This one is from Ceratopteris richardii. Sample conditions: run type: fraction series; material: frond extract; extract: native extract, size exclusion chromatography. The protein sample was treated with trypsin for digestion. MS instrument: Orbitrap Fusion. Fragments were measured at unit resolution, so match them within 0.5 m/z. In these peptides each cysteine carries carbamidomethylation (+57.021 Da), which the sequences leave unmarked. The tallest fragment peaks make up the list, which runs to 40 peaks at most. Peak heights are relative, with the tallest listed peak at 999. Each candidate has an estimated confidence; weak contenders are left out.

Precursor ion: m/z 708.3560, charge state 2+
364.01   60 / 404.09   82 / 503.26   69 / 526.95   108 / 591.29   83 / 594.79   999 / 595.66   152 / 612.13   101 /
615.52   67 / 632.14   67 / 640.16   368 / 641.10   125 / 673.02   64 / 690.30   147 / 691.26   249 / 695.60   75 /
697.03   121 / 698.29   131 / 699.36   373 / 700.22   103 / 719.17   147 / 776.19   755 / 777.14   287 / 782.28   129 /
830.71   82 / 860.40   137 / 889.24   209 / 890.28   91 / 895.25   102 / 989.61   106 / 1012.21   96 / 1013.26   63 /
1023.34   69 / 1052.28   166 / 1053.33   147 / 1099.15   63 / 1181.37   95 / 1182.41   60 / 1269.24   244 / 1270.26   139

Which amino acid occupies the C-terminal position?
K (lysine).

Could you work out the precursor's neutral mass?
Take the m/z, subtract 1.00728, multiply what remains by 2, and you get 1414.697 Da.

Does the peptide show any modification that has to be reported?
No modification to report.

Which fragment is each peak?
364.01: b3; 404.09: y4; 503.26: y5; 526.95: b4; 591.29: y11^2+; 612.13: a5; 632.14: y6; 640.16: b5; 641.10: b5 M+1; 697.03: b6; 699.36: parent-H2O^2+; 719.17: y7; 776.19: y8; 777.14: y8 M+1; 889.24: y9; 890.28: y9 M+1; 895.25: b8-H2O; 1012.21: b9; 1013.26: b9 M+1; 1052.28: y10; 1099.15: b10; 1181.37: y11; 1182.41: y11 M+1; 1269.24: b12; 1270.26: b12 M+1

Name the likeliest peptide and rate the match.
1. AYEYLGSEVSGIK - 0.99

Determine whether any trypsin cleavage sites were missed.
No, none.

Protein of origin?
5-methyltetrahydropteroyltriglutamate--homocysteine S-methyltransferase (KP509_12G086700, A0A8T2TNS2), residues 329 to 341.

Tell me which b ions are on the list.
b3, b4, b5, b6, b9, b10 and b12.

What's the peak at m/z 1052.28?
Ion: y10. m/z: 1052.28. Corresponds to the last 10 residues (YLGSEVSGIK), charge 1+.